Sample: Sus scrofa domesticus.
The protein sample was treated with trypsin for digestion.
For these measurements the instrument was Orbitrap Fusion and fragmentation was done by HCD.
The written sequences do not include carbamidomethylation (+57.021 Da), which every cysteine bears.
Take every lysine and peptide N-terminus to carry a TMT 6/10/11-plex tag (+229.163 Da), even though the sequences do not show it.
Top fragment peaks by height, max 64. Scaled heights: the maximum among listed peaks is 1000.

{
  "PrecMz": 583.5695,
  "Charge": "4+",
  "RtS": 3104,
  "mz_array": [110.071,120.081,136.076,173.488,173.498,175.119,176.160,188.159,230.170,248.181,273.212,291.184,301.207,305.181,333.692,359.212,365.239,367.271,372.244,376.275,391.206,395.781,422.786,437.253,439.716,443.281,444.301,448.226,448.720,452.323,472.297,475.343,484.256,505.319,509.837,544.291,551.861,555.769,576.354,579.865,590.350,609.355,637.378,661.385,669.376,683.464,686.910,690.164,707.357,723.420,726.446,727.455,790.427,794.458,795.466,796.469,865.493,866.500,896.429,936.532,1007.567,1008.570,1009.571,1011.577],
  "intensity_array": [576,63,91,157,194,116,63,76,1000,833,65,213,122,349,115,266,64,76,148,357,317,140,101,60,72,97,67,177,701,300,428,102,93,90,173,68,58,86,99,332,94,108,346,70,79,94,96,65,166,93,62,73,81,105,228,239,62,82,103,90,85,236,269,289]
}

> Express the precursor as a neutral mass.
2330.249 Da [(m/z − 1.00728) × 4].

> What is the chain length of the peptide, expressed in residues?
15 residues.

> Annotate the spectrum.
110.071 is Imm-H; 230.170 is whole tag; 305.181 is b3++; 333.692 is b4++; 359.212 is b1; 367.271 is y2++; 376.275 is y1; 395.781 is y3++; 439.716 is b6-NH3++; 444.301 is a2; 448.226 is b6++; 452.323 is y4++; 472.297 is b2; 509.837 is y5++; 609.355 is b3; 637.378 is y8-CH4SO++; 669.376 is y8++

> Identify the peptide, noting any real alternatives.
EIHGNDVDGM(+15.99)DLGKK [99%]
Apparently also in the isolation window: AAAFAEK/2 at m/z 583.35, with 372.244 is b2; 443.281 is b3; 505.319 is y2; 576.354 is y3; 590.350 is b4; 661.385 is b5; 723.420 is y4; 790.427 is b6; 794.458 is y5; 865.493 is y6